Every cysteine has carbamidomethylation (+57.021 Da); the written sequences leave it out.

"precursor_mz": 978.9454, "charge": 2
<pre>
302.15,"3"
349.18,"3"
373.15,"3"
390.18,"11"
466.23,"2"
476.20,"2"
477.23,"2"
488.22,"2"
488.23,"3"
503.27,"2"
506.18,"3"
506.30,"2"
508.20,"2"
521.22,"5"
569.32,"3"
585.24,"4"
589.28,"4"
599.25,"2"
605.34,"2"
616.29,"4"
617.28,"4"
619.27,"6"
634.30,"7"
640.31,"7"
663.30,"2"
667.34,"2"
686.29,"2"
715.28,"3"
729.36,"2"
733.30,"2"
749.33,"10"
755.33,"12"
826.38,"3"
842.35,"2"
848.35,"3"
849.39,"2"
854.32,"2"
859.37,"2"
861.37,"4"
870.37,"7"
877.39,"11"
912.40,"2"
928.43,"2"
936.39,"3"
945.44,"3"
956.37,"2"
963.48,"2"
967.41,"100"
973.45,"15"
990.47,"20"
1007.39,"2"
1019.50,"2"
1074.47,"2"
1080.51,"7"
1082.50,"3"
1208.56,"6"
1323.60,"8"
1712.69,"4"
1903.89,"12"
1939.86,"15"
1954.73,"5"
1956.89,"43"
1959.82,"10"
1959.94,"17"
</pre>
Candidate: FNQMLN[Deamidated]QIPN[Deamidated]DYQSSR
Estimated confidence: 0.99
Modified residues: deamidation on N6 and deamidation on N10; Monoisotopic mass: 1955.8683 Da; Bonds covered: 11 of 15; Source protein: Collagen alpha-1(XII) chain (COL12A1, Q99715); Position in protein: 2923-2938; Precursor neutral mass: 1955.876 Da; Order not shown by the fragments: F1-Q3, S14-R16
Labelled peaks:
<pre>
302.15,"3" n/a
349.18,"3" y3
373.15,"3" b3-NH3
390.18,"11" b3
466.23,"2" n/a
476.20,"2" n/a
477.23,"2" y4
488.22,"2" internal QMLN[Deamidated]
488.23,"3" n/a
503.27,"2" n/a
506.18,"3" n/a
506.30,"2" n/a
508.20,"2" n/a
521.22,"5" b4
569.32,"3" n/a
585.24,"4" n/a
589.28,"4" n/a
599.25,"2" n/a
605.34,"2" n/a
616.29,"4" b5-H2O
617.28,"4" b5-NH3
619.27,"6" n/a
634.30,"7" b5
640.31,"7" y5
663.30,"2" n/a
667.34,"2" n/a
686.29,"2" n/a
715.28,"3" n/a
729.36,"2" n/a
733.30,"2" n/a
749.33,"10" b6
755.33,"12" y6
826.38,"3" n/a
842.35,"2" n/a
848.35,"3" n/a
849.39,"2" a7
854.32,"2" n/a
859.37,"2" b7-H2O
861.37,"4" n/a
870.37,"7" y7
877.39,"11" b7
912.40,"2" n/a
928.43,"2" n/a
936.39,"3" n/a
945.44,"3" n/a
956.37,"2" n/a
963.48,"2" n/a
967.41,"100" y8
973.45,"15" b8-NH3
990.47,"20" b8
1007.39,"2" n/a
1019.50,"2" n/a
1074.47,"2" n/a
1080.51,"7" y9
1082.50,"3" n/a
1208.56,"6" y10
1323.60,"8" y11
1712.69,"4" n/a
1903.89,"12" n/a
1939.86,"15" n/a
1954.73,"5" n/a
1956.89,"43" parent
1959.82,"10" n/a
1959.94,"17" n/a
</pre>

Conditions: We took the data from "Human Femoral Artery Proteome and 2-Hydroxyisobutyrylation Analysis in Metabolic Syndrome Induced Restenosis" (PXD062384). Derived from Homo sapiens. Proteolytic enzyme: trypsin. Tandem mass spectra were obtained on timsTOF Pro. Charge deconvolution was applied to those fragments whose charge was readable.